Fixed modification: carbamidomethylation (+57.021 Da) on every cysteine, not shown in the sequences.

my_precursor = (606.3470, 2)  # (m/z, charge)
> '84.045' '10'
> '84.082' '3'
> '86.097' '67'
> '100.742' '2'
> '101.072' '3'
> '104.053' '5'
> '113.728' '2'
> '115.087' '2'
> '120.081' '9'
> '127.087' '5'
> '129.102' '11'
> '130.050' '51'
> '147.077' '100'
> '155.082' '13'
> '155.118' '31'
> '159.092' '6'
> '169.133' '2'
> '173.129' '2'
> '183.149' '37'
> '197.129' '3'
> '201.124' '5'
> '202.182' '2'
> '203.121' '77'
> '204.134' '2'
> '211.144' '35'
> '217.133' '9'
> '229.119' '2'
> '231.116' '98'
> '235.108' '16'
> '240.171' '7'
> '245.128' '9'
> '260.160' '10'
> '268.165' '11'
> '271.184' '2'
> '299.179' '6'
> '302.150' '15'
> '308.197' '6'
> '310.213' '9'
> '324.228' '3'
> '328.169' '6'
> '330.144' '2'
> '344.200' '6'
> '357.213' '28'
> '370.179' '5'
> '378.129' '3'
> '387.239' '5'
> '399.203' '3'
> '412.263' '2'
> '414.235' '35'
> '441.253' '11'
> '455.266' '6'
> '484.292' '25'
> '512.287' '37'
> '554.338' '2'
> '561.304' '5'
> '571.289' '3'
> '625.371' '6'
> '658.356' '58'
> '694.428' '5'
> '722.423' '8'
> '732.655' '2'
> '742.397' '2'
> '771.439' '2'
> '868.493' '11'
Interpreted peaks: 84.045 (immonium Q-NH3), 86.097 (immonium L/I), 101.072 (immonium Q), 104.053 (immonium M), 120.081 (immonium F), 127.087 (int. GP-CO), 130.050 (y1-NH3+), 147.077 (y1+), 155.082 (int. GP), 183.149 (int. IP-CO), 203.121 (a2+), 211.144 (int. IP), 217.133 (int. PF-CO), 231.116 (b2+), 245.128 (int. PF), 260.160 (y2+), 268.165 (int. GPL), 302.150 (int. PFG), 308.197 (int. PLP), 324.228 (int. IPL), 344.200 (b3+), 357.213 (y3+), 399.203 (int. PFGP), 414.235 (y4+), 441.253 (b4+), 455.266 (int. MIPL), 512.287 (int. PLPFG), 554.338 (b5+), 561.304 (y5+), 658.356 (y6+), 771.439 (y7+), 868.493 (y8+)
Suggested sequence: VMIPLPFGPLQ, near certain
Theoretical neutral mass: 1210.6784 Da
Backbone bonds with an ion: 9 of 10
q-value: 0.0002

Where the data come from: Protease used: trypsin. The instrument used was Q Exactive.